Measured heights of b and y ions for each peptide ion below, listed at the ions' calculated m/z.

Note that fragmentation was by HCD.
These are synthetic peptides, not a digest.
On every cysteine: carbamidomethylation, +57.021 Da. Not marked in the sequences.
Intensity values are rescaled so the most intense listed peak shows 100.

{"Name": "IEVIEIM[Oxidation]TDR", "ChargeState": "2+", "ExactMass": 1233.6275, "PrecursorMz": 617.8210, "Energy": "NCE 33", "productMz": [175.119, 243.134, 290.146, 326.160, 342.202, 391.194, 447.223, 455.286, 496.758, 538.229, 584.329, 651.313, 780.356, 893.440, 992.508, 1121.551], "relInt": [15, 100, 1, 1, 29, 6, 1, 2, 1, 11, 2, 22, 48, 44, 40, 11], "annotation": ["y1", "b2", "y2", "y5^2+", "b3", "y3", "y7^2+", "b4", "y8^2+", "y4", "b5", "y5", "y6", "y7", "y8", "y9"]}

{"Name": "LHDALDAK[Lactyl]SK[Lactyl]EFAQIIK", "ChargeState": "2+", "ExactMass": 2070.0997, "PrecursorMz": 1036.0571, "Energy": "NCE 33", "productMz": [147.113, 251.150, 260.197, 366.177, 373.281, 437.214, 501.340, 550.298, 572.377, 665.325, 676.838, 719.445, 736.362, 750.372, 785.891, 848.488, 936.479, 979.515, 1023.511, 1048.604, 1135.636, 1223.627, 1335.752, 1352.669, 1406.789, 1499.738, 1521.816, 1570.775, 1634.900, 1698.833, 1705.937, 1820.964], "relInt": [23, 100, 22, 58, 15, 48, 12, 26, 17, 28, 9, 20, 22, 8, 4, 11, 34, 21, 12, 16, 35, 13, 17, 33, 27, 6, 34, 12, 12, 11, 10, 21], "annotation": ["y1", "b2", "y2", "b3", "y3", "b4", "y4", "b5", "y5", "b6", "b11^2+", "y6", "b7", "b12^2+", "b13^2+", "y7", "b8", "y16^2+", "b9", "y8", "y9", "b10", "y10", "b11", "y11", "b12", "y12", "b13", "y13", "b14", "y14", "y15"]}

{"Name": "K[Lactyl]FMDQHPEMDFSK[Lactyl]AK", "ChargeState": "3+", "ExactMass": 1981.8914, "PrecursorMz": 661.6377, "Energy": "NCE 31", "productMz": [147.113, 218.150, 348.192, 418.266, 430.192, 479.232, 505.298, 562.768, 594.259, 631.298, 652.366, 695.327, 752.840, 767.393, 783.324, 818.361, 859.377, 883.382, 891.895, 898.434, 956.429, 1027.476, 1124.529, 1261.588], "relInt": [100, 12, 22, 9, 8, 18, 5, 6, 12, 40, 16, 7, 14, 20, 1, 58, 13, 14, 22, 14, 2, 10, 51, 2], "annotation": ["y1", "y2", "b2", "y3", "b6^2+", "b3", "y4", "y9^2+", "b4", "y10^2+", "y5", "y11^2+", "y12^2+", "y6", "b12^2+", "y13^2+", "b6", "b13^2+", "y14^2+", "y7", "b7", "y8", "y9", "y10"]}